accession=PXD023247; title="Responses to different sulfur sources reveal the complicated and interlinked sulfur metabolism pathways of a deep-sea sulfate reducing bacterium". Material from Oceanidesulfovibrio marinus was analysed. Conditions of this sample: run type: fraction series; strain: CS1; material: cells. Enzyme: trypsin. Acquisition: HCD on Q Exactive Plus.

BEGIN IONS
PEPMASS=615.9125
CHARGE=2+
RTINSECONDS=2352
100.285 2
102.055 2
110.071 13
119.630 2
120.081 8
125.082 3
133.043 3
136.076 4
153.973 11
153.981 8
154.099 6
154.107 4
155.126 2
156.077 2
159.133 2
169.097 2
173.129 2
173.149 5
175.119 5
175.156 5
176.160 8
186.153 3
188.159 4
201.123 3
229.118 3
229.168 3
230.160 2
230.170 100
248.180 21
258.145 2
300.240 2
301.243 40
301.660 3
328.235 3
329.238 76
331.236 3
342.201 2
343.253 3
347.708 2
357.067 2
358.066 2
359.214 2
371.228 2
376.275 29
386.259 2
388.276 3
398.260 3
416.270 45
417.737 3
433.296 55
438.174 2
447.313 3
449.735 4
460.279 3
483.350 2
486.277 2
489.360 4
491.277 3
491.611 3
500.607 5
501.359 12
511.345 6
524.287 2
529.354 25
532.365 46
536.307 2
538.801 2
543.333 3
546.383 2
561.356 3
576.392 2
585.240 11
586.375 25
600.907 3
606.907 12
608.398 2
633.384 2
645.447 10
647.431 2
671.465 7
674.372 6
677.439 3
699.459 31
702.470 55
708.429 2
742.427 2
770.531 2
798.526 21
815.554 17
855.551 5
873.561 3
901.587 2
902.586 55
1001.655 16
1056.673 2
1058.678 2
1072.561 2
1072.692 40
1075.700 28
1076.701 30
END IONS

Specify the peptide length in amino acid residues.
8 amino acid residues.

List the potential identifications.
1. (tmt)-VSIGIVGK(tmt), 99%

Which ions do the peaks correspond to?
173.129 (int. SI-28) | 201.123 (int. SI) | 230.170 (tag ion) | 258.145 (int. SIG) | 301.243 (a1) | 329.238 (b1) | 371.228 (int. SIGI) | 376.275 (y1) | 388.276 (a2) | 398.260 (b2-18) | 416.270 (b2) | 433.296 (y2) | 501.359 (a3) | 511.345 (b3-18) | 529.354 (b3) | 532.365 (y3) | 586.375 (b4) | 606.907 (precursor-18(2+)) | 645.447 (y4) | 671.465 (a5) | 699.459 (b5) | 702.470 (y5) | 770.531 (a6) | 798.526 (b6) | 815.554 (y6) | 855.551 (b7) | 902.586 (y7)

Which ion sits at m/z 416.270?
The m/z 416.270 peak is b2, meaning the first 2 residues (VS), charge 1+.